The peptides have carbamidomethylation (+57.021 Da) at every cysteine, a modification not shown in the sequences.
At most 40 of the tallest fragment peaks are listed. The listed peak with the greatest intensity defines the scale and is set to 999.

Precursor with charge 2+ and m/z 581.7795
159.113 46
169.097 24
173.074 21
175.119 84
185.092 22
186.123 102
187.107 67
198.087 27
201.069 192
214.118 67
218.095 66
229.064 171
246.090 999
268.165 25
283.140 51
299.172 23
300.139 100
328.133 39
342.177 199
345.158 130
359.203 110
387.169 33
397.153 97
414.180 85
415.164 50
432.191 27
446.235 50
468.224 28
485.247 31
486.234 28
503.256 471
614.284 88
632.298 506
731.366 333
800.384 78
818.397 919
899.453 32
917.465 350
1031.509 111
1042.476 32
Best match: MNVSVEGSPSR - firm, 99%
Molecular formula: C46H79N15O18S | Monoisotopic mass: 1161.5448 Da | Error: -0.3 ppm | Bonds covered: 9 of 10 | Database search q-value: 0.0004 | From protein: Inorganic pyrophosphatase (LOC118282016, A0A9R0ETK2) | Species: Spodoptera frugiperda | Neutral mass: 1161.544 Da
Assigned peaks: 159.113 is int(VS-CO), 169.097 is int(VS-H2O), 175.119 is y1, 185.092 is int(SP), 186.123 is int(NV-CO), 187.107 is int(VS), 214.118 is int(NV), 218.095 is a2, 229.064 is b2-NH3, 246.090 is b2, 328.133 is b3-NH3, 342.177 is y3-NH3, 345.158 is b3, 359.203 is y3, 414.180 is b4-H2O, 415.164 is b4-NH3, 432.191 is b4, 446.235 is y4, 485.247 is y5-H2O, 486.234 is y5-NH3, 503.256 is y5, 614.284 is y6-H2O, 632.298 is y6, 731.366 is y7, 800.384 is y8-H2O, 818.397 is y8, 899.453 is y9-H2O, 917.465 is y9, 1031.509 is y10

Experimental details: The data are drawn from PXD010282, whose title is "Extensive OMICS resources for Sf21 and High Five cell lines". Species in the dataset: Spodoptera frugiperda and Trichoplusia ni. Recorded for this sample: strain: Sf21; material: cells; extract: tryptic peptides, high pH reversed-phase prefractionated; method: MaxQuant Andromeda peak list, HCD FTMS. The digestion used trypsin. Multiply charged fragments may be listed at their singly charged m/z, since the data were charge-deconvoluted.